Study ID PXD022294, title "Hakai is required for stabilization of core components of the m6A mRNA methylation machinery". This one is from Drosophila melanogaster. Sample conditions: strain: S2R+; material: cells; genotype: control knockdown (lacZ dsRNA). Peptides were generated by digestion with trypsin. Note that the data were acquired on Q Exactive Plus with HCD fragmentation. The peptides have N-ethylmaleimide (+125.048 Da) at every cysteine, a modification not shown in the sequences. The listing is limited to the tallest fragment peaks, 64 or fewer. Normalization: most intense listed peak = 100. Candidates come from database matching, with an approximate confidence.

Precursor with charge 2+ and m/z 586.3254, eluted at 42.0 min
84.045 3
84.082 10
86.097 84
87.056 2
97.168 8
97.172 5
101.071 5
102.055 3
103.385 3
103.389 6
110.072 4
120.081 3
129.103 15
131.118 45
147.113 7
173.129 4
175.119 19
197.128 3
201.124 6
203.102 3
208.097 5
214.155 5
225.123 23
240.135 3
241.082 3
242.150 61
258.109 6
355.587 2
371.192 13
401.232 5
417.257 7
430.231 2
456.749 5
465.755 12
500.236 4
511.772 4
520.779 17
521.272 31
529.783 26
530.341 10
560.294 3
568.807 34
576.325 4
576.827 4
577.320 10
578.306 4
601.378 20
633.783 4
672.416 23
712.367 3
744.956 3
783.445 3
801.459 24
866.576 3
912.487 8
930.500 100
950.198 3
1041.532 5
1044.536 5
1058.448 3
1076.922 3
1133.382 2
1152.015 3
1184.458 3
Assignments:
ion	m/z
y(1)	175.119
y(3)	417.257
y(4)	530.341
y(5)	601.378
y(6)	672.416
y(7)	801.459
y(7)++	401.232
y(8)	930.500
y(8)++	465.755
y(9)++	529.783
b(2)	242.150
b(3)	371.192
b(4)	500.236
y(7)-H2O	783.445
y(8)-H2O	912.487
y(8)-H2O++	456.749
y(9)-NH3	1041.532
y(9)-H2O++	520.779
y(9)-NH3++	521.272
b(2)-NH3	225.123
a(2)	214.155
p-H2O++	577.320
int(QE)	258.109
immonium E-H2O	84.045
immonium K-NH3	84.082
immonium L/I	86.097
immonium N	87.056
immonium Q	101.071
immonium E	102.055
Interpretation: LQEEAALNKR
Posterior probability: 0.99
Formula: C49H86N16O17; Precursor error: +0.5 ppm; Cleavages seen: 8 of 9; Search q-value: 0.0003; From protein: Transport and Golgi organization protein 1 (Tango1, Q9VMA7); Organism: Drosophila melanogaster; Observed mass: 1170.636 Da